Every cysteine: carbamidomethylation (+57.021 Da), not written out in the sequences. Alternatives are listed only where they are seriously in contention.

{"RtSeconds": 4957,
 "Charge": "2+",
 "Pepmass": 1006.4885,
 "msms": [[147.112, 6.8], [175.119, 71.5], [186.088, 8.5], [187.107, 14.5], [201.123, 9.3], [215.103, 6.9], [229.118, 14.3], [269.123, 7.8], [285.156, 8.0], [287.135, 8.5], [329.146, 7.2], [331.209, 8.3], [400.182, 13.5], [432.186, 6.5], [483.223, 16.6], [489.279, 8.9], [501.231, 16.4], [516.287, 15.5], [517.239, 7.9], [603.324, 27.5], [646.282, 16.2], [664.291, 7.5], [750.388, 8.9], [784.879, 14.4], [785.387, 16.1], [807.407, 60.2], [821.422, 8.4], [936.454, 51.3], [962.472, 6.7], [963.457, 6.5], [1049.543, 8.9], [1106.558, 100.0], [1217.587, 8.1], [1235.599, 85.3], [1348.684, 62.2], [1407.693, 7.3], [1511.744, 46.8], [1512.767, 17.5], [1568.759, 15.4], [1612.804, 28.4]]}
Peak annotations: y1 +R at 175.12 | y3 +GV at 331.21 | y5 +GQ at 516.29 | y6 +S at 603.32 | y7 +F at 750.39 | y8 +G at 807.41 | y9 +E at 936.45 | y10 +L at 1049.54 | y11 +G at 1106.56 | y12 +E at 1235.60 | y13 +L at 1348.68 | y14 +Y at 1511.74 | y15 +T at 1612.80 | b2 +DV at 215.10 | b4 +GG at 329.15 | b5 +A at 400.18 | b6 +T at 501.23 | b7 +Y at 664.29 | y12-H2O at 1217.59 | b6-H2O at 483.22 | b7-H2O at 646.28 | a2 at 187.11 | internal GQ at 186.09 | internal QGV at 285.16 | internal GGAT at 287.14
Likeliest peptide: DVGGATYLEGLEGFSGQGVR (confidence 99%)
PTMs: none; Theoretical neutral mass: 2010.9647 Da; Precursor error: -1.1 ppm; Share of listed intensity explained: 82%; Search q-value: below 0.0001; Taxon: Myxococcus xanthus; Residues whose order the peaks leave open: D1-V2, G16-Q17, G18-V19

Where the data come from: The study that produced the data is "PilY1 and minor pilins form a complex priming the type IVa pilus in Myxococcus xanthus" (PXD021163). This sample is of Myxococcus xanthus DK 1622 origin. Cells lysed in 2% SLS at 95 °C, reduced (TCEP), alkylated (iodoacetamide), acetone precipitated, trypsin digested, C18 desalted; nanoLC C18 120 min gradient on Q Exactive Plus, data-dependent MS/MS, label-free quantification (iBAQ). The sample: strain: DK1622 derivative. Digestion protease: trypsin.